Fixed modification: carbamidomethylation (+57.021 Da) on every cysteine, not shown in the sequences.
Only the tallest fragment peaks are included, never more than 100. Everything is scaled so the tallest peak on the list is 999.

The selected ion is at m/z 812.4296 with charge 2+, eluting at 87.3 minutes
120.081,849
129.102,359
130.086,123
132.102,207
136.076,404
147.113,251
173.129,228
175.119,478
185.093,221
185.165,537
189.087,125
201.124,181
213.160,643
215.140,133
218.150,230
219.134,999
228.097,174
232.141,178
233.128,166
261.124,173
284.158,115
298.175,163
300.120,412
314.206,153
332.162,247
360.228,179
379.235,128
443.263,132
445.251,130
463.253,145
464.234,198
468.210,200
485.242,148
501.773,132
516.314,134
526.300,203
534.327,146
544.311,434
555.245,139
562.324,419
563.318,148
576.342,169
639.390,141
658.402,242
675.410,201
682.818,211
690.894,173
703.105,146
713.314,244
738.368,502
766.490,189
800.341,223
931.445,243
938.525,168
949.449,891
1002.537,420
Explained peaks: 132.102 y_1 +L; 219.134 y_2 +S; 464.234 y_5 +SGT; 949.449 y_10; 213.160 b_2 +VL; 314.206 b_3 +T; 562.324 b_5 +TF; 675.410 b_6 +L; 201.124 y_2-H2O; 931.445 y_10-H2O; 544.311 b_5-H2O; 185.165 a_2; 534.327 a_5; 300.120 PDS internal; 463.253 LTTF internal; 120.081 immonium F
Likeliest peptide: VLTTFLPDSSVSGTSL
Assignment confidence: probable, 90%
Other candidates: n/a
Molecular formula: C72H118N16O26
Calculated mass: 1622.8403 Da
Precursor mass error: +2.7 ppm
Intensity explained: 45%
Protein: Protein furry homolog (FRY, Q5TBA9)
Observed mass: 1622.845 Da
Order not fixed by the main ion series: V1-L2, T4-F5, P7-V11, S12-T14

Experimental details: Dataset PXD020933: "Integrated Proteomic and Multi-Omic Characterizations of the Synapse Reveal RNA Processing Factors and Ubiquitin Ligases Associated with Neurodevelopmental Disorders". Species listed for the study: Homo sapiens and Mus musculus. Sample details: strain: hiPSC-derived induced neurons; material: induced neurons; time: 3 weeks; extract: postsynaptic density fraction. The peptides come from proteins digested with trypsin. The spectra come from Q Exactive, and fragmentation was by HCD.